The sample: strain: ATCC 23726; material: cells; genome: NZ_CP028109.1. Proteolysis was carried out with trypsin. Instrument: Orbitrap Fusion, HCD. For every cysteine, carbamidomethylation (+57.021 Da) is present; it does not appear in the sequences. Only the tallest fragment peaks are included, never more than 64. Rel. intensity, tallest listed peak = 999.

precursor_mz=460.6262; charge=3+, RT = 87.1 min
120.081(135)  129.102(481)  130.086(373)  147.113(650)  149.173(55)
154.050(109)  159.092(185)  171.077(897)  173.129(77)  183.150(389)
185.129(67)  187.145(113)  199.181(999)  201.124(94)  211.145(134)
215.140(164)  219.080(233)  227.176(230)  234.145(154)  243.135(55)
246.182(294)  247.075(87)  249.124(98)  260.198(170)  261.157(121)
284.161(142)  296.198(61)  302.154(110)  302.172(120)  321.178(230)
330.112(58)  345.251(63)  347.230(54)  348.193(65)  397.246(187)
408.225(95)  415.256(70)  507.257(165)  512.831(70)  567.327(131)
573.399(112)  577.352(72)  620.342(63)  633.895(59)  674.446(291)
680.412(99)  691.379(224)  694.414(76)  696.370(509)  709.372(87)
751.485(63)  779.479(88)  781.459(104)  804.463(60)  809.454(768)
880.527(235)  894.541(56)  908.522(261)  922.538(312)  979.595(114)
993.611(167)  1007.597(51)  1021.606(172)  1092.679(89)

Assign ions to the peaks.
147.113 → y1
246.182 → y2
345.251 → y3
173.129 → y3^2
512.831 → y9^2
577.352 → y10^2
633.895 → y11^2
227.176 → b2
922.538 → b8
129.102 → y1-H2O
130.086 → y1-NH3
894.541 → y8-NH3
199.181 → a2

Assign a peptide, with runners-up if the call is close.
LLEIRAPEIVVK
Match confidence: 0.99